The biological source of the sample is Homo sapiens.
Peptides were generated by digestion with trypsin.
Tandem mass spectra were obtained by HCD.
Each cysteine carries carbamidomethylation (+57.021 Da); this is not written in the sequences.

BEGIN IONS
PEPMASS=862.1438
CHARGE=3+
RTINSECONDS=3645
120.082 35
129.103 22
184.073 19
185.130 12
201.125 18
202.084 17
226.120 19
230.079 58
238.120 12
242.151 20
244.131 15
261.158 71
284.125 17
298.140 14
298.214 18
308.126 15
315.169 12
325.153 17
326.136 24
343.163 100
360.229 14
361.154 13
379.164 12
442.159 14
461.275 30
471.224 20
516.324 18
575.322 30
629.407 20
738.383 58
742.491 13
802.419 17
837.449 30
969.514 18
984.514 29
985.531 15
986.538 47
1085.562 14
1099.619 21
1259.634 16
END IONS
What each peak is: 120.082 Imm-F, 129.103 y1-H2O, 185.130 internal AL, 201.125 internal LS, 202.084 a2, 230.079 b2, 242.151 internal IQ, 244.131 y2-NH3, 261.158 y2, 298.214 internal LAL, 315.169 a3, 325.153 b3-H2O, 326.136 b3-NH3, 343.163 b3, 360.229 y3, 361.154 internal YNT-H2O, 379.164 internal YNT, 461.275 y4, 471.224 b4, 575.322 y5, 738.383 y6, 802.419 b7, 837.449 y7, 969.514 b9-NH3, 984.514 y8, 986.538 b9, 1085.562 y9, 1099.619 b10, 1259.634 y11
Proposed sequence: NDIQIFALALLLSSTFVYNTVNK - 99%
Mass error: +5.7 ppm; Explained intensity: 82%; Protein match: Guanylate-binding protein 5 (GBP5, Q96PP8); Location: 111-133; Stretches of unproven order: N1-D2, I5-A7, L8-A9, N22-K23